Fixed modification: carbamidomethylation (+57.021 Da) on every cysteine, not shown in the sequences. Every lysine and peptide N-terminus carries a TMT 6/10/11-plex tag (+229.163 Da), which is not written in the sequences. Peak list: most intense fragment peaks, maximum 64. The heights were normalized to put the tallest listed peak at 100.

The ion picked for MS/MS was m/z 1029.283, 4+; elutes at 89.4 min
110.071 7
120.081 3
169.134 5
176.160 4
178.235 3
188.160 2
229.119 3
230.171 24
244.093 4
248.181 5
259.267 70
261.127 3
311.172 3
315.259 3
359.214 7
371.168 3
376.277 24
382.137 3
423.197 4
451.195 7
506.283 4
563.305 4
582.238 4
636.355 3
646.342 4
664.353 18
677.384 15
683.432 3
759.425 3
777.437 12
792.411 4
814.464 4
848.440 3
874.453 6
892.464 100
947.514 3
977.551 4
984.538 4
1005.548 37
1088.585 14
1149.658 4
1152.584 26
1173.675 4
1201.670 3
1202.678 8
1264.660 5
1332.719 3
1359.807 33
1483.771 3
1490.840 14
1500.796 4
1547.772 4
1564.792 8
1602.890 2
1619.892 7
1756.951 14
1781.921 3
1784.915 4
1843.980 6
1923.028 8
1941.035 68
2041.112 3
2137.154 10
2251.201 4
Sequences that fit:
1. EFGTLDIM[Oxidation]INNAGLENPVPSHEMPLKDWDK (confident, 99%)
Modifications: oxidation on M8; Molecular formula: C175[13C]12H292N41[15N]3O55S2; Share of listed intensity explained: 77%; Bond coverage: 20 of 29; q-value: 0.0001; Measured neutral mass: 4113.103 Da; Residues whose order the peaks leave open: I9-A12, G13-E15, P17-V18, P24-K26, W28-D29
Assignments: 376.277 y1, 677.384 y3, 792.411 y4, 1359.807 y7, 1490.840 y8, 1619.892 y9, 1756.951 y10, 1843.980 y11, 1941.035 y12, 2137.154 y14, 2251.201 y15, 359.214 b1, 506.283 b2, 563.305 b3, 664.353 b4, 777.437 b5, 892.464 b6, 1005.548 b7, 1152.584 b8, 1564.792 b12, 1923.028 y12-H2O, 646.342 b4-H2O, 759.425 b5-H2O, 1088.585 b8-CH4SO, 1201.670 b9-CH4SO, 1500.796 b12-CH4SO, 1547.772 b12-NH3, 636.355 a4, 977.551 a7, 229.119 int LD, 244.093 int EN, 261.127 int IM[Oxidation], 311.172 int NPV, 451.195 int PSHE, 582.238 int PSHEM, 683.432 int PLKD, 984.538 int PLKDWD, 110.071 Imm-H, 120.081 Imm-F, 230.171 intact tag

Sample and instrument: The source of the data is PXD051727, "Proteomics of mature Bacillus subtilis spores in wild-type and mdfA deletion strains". Sample organism: Bacillus subtilis PY79. Recorded for this sample: strain: PY79; material: mature spores; extract: high pH reversed-phase peptide fraction; fraction: 4. Protease used: trypsin. These spectra were measured on Orbitrap Fusion.